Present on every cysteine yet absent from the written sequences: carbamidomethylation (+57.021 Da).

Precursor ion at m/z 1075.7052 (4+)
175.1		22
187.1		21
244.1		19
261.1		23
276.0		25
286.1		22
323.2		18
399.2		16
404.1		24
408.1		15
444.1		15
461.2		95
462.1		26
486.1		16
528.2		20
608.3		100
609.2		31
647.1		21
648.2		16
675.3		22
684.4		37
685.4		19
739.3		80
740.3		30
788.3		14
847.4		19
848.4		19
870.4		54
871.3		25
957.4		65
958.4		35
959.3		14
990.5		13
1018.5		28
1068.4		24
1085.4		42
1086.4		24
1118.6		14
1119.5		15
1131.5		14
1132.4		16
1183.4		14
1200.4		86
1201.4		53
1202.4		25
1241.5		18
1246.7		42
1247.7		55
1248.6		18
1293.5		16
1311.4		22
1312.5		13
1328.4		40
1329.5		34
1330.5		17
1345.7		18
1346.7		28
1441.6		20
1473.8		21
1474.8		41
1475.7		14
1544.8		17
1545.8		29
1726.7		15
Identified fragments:
| m/z | ion |
|---|---|
| 175.1 | y1 |
| 404.1 | y3 |
| 461.2 | y4 |
| 608.3 | y5 |
| 739.3 | y6 |
| 870.4 | y7 |
| 957.4 | y8 |
| 1085.4 | y9 |
| 1200.4 | y10 |
| 1328.4 | y11 |
| 1441.6 | y12 |
| 187.1 | b2 |
| 286.1 | b3 |
| 990.5 | b9 |
| 1241.5 | b11 |
| 1726.7 | b15 |
| 444.1 | y4-NH3 |
| 1068.4 | y9-NH3 |
| 1183.4 | y10-NH3 |
| 1311.4 | y11-NH3 |
| 399.2 | b4-H2O |
| 528.2 | b5-H2O |
| 675.3 | b6-H2O |
| 788.3 | b7-H2O |
| 462.1 | y4 isotope |
| 609.2 | y5 isotope |
| 740.3 | y6 isotope |
| 871.3 | y7 isotope |
| 958.4 | y8 isotope |
| 1086.4 | y9 isotope |
| 1201.4 | y10 isotope |
| 1312.5 | y11-NH3 isotope |
| 1329.5 | y11 isotope |
Rank 1: EGVMEFLLANHPLDCPICDQGGECDLQDQSMMFGNDR isolated at M+1
Assignment confidence: 80%
Competing matches: EGVMEFLLANHPLDCPICDQ[Deamidated]GGECDLQDQSMMFGNDR - 5%
Protein: NADH-ubiquinone oxidoreductase 75 kDa subunit, mitochondrial (NDUFS1, P28331)
Location: 114-150
Measured neutral mass: 4298.792 Da (M+1 peak)

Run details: The sample derives from Homo sapiens. Label-free proteomic profiling of healthy human skeletal muscle biopsies from two groups, to describe molecular differences in muscle under physiological conditions. The proteomes of the two groups were compared as part of a combined morphological, transcriptomic and proteomic study. The sample: material: skeletal muscle biopsy; clinical group: healthy (no neuromuscular disorder); extract: whole tissue protein lysate, tryptic digest. The digesting enzyme was trypsin. The fragmentation method was HCD, and the measurements were made on Orbitrap Fusion Lumos. MS2 resolution: low (0.5 m/z tolerance).